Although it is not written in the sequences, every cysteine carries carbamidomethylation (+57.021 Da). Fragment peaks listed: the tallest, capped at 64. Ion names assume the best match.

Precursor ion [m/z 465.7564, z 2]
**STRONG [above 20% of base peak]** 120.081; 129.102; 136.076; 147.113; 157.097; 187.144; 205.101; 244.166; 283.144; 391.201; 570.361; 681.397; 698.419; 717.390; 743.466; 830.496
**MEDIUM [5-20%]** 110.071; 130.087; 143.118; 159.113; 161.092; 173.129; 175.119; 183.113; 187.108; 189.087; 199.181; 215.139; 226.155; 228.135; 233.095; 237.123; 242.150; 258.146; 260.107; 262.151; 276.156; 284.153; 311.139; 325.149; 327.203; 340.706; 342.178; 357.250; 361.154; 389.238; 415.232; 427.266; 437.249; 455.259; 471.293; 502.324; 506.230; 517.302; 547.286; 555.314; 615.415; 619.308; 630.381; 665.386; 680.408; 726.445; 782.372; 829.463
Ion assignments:
129.102 y_1-H2O
130.087 y_1-NH3
147.113 y_1
205.101 a_2
226.155 y_2-H2O
233.095 b_2
244.166 y_2
327.203 VNL internal
342.178 QVN internal
357.250 y_3
361.154 b_3
415.232 y_7++
455.259 QVNL internal
471.293 y_4
570.361 y_5
681.397 y_6-NH3
698.419 y_6
829.463 y_7
Match: TMQVNLPK (prob. 0.99)
Modifications: none
Molecular formula: C40H71N11O12S
Precursor error: -2.4 ppm
Bond coverage: 7 of 7
Measured neutral mass: 929.498 Da
Probably mixed in: FYIDPM[Oxidation]K/2 at m/z 465.22, with b_2 311.139, y_3 391.201, y_4 506.230, y_5 619.308, y_6 782.372

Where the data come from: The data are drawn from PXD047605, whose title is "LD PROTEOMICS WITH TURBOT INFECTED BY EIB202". Organism(s): Scophthalmus maximus. Conditions of this sample: material: liver lipid droplets; time: 48 hours post-injection; treatment: PBS injection (control). Protease for the digest: trypsin. Measured on Q Exactive HF (HCD).